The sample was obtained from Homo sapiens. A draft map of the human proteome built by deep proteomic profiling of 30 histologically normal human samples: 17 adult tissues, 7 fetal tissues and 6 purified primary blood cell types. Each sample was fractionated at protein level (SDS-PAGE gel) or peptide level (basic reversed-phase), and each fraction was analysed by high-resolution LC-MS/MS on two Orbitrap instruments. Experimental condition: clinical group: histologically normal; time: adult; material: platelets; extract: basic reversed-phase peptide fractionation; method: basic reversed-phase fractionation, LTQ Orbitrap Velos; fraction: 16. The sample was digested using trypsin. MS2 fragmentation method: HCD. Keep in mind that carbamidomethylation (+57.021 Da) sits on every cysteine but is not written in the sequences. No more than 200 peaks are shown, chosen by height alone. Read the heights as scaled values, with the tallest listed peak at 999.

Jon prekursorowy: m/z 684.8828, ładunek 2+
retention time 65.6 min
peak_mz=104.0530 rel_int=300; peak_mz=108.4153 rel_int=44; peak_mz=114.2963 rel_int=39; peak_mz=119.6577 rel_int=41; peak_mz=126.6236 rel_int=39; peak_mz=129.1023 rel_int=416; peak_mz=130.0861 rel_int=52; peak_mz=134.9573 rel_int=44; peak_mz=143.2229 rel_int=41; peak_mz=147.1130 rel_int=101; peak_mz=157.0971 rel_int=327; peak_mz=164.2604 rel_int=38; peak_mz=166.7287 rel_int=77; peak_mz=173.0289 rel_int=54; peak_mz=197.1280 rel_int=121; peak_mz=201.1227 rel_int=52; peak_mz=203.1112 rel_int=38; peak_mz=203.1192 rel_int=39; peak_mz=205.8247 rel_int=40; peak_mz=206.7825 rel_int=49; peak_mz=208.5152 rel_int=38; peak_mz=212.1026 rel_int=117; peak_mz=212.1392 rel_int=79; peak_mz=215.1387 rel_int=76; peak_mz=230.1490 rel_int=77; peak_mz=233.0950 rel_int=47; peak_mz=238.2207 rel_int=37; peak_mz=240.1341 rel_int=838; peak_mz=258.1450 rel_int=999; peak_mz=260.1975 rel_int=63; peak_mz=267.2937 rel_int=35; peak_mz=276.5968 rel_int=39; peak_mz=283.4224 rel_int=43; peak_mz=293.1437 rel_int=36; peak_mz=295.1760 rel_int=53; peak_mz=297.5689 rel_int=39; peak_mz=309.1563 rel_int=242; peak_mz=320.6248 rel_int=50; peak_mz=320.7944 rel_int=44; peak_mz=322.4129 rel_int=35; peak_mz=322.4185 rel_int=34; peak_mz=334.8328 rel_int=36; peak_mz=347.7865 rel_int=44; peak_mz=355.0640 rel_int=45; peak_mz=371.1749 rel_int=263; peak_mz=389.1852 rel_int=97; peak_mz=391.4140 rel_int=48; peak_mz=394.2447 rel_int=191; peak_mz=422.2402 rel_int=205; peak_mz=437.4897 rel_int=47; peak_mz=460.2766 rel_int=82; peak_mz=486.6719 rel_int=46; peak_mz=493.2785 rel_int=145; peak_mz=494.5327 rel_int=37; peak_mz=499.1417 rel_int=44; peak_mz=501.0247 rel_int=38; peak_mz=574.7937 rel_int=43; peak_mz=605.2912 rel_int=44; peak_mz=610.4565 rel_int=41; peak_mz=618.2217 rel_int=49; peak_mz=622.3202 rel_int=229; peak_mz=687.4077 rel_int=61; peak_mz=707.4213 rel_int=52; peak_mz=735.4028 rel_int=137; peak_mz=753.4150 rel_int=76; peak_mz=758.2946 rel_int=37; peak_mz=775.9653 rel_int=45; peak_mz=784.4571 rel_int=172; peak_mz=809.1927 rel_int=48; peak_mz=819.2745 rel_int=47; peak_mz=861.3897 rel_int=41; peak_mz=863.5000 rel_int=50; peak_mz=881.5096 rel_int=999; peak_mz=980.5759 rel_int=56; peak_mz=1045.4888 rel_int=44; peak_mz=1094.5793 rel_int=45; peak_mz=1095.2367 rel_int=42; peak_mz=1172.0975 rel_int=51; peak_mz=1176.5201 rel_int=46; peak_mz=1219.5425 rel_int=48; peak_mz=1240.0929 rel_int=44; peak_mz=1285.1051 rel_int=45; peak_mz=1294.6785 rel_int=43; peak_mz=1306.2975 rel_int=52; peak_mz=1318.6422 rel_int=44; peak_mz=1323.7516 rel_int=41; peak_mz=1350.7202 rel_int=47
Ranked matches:
#1 [Carbamyl]-LTMVPPNIAELK (near certain, 99%)
Error: +2.0 ppm
Explained intensity: 66%
Protein: Ras suppressor protein 1 (RSU1, Q15404)
Measured neutral mass: 1367.751 Da
Residues whose order the peaks leave open: N7-I8, A9-E10
Peak annotations: 104.0530: imm. M | 129.1023: a1 | 130.0861: y1-NH3 | 147.1130: y1 | 157.0971: b1 | 197.1280: internal VP | 212.1026: internal PN | 230.1490: a2 | 233.0950: internal TM | 240.1341: b2-H2O | 258.1450: b2 | 260.1975: y2 | 309.1563: internal PPN | 371.1749: b3-H2O | 389.1852: b3 | 422.2402: internal PPNI | 460.2766: y4 | 493.2785: internal PPNIA | 622.3202: internal PPNIAE | 687.4077: y6 | 784.4571: y7 | 863.5000: y8-H2O | 881.5096: y8 | 980.5759: y9